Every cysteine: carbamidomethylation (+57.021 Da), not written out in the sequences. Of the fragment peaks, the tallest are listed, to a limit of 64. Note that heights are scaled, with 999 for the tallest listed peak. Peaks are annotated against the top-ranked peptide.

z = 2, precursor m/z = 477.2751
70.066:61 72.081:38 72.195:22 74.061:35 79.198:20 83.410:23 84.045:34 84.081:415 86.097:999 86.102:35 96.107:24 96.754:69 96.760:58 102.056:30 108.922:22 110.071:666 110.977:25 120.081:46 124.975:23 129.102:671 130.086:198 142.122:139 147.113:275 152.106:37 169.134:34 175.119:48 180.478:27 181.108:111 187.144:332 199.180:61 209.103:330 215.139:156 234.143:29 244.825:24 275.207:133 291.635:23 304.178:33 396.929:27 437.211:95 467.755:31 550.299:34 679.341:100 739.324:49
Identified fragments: 86.097 imm. L/I; 129.102 y1-18; 110.071 imm. H; 84.081 imm. K-17; 209.103 b2; 147.113 y1; 130.086 y1-17; 275.207 y2; 181.108 a2; 679.341 b6; 437.211 b4; 550.299 b5; 84.045 imm. E-18; 304.178 b3-18; 102.056 imm. E
Top hit: HALDLEKK, firm
Chemical formula: C42H72N12O13; Matched intensity: 73%; Bond coverage: 5 of 7; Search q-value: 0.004; Protein: Ferritin (TRIADDRAFT_37874, B3RZS9)

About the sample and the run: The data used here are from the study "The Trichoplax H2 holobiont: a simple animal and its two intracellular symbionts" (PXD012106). The sample originates from Trichoplax sp. H2. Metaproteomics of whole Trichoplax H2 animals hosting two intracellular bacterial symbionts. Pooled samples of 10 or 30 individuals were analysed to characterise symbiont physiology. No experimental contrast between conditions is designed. Sample details: material: whole animals. Enzyme used for proteolysis: trypsin. Spectra were recorded on Q Exactive using HCD fragmentation.